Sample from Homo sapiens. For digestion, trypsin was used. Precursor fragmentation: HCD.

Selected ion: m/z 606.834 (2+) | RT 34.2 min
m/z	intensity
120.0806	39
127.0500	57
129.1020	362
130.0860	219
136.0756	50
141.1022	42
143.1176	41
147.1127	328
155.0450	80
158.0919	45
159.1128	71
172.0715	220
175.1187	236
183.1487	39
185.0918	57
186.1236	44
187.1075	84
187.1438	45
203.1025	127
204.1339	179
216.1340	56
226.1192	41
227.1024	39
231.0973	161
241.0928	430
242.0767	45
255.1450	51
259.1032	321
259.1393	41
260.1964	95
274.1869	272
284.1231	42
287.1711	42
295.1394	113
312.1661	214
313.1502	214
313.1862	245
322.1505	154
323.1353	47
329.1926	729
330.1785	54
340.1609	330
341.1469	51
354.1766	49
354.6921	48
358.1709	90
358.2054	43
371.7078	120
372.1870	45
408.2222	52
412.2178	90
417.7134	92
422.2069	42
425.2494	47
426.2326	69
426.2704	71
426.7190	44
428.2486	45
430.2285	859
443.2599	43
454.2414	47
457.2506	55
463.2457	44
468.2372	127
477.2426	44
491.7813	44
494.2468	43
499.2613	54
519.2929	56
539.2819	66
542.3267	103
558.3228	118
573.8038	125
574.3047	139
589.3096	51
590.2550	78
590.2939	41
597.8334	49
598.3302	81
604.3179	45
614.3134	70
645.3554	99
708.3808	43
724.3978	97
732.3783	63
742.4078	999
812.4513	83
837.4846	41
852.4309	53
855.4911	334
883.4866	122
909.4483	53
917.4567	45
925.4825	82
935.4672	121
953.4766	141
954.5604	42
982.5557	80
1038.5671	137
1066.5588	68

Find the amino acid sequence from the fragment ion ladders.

From precursor m/z 606.834 and charge 2+, the neutral mass comes to 1211.653 Da.

y ions: C-terminus first, starting mass water plus a proton (19.018):
y1 147.1127: +128.0949 = K
y2 204.1339: +57.0212 = G
y4 430.2285: +226.0946 = possibly E + P (order not shown)
y5 558.3228: +128.0943 = K
y6 645.3554: +87.0326 = S
y7 742.4078: +97.0524 = P
y8 855.4911: +113.0833 = L/I
y9 954.5604: +99.0693 = V
Going from the last y ion to the whole peptide (MH+): 258.10 = maybe E + E

Reading from the N-terminal end, the b series starts at a proton (1.007):
b2 172.0715: +171.0642 = possibly G + N (order not shown)
b3 259.1032: +87.0317 = S
b4 358.1709: +99.0677 = V
b? 1066.5588: +708.3879 = a gap, left open
(MH+ - H2O) less the final b ion: 128.09 = K

Combined: [171.0642 Da]SVLPSK[226.0946 Da]GK. These steps give only the mass of each gap. L stands for leucine or isoleucine, which have the same mass.

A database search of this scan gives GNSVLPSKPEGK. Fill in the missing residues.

GN accounts for the 171.0642 gap (calc. 171.064).
PE accounts for the 226.0946 gap (calc. 226.095).
Whole peptide: calculated 1211.651 Da, measured 1211.653.

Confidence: firm, 99%
Fragment annotation: y1 = 147.1127 | y2 = 204.1339 | y4 = 430.2285 | y5 = 558.3228 | y6 = 645.3554 | y7 = 742.4078 | y7^2 = 371.7078 | y8 = 855.4911 | y8^2 = 428.2486 | y9 = 954.5604 | b2 = 172.0715 | b3 = 259.1032 | b4 = 358.1709 | b11 = 1066.5588 | y1-H2O = 129.1020 | y1-NH3 = 130.0860 | y2-H2O = 186.1236 | y2-NH3 = 187.1075 | y4-H2O = 412.2178 | y7-H2O = 724.3978 | y8-H2O = 837.4846 | b2-NH3 = 155.0450 | b3-H2O = 241.0928 | b3-NH3 = 242.0767 | b4-H2O = 340.1609 | b4-NH3 = 341.1469 | a4 = 330.1785 | int(PS) = 185.0918 | int(SK) = 216.1340 | int(PE) = 227.1024 | int(PEG) = 284.1231 | int(PSK) = 313.1862 | int(LPSK) = 426.2704 | int(PSKPE) = 539.2819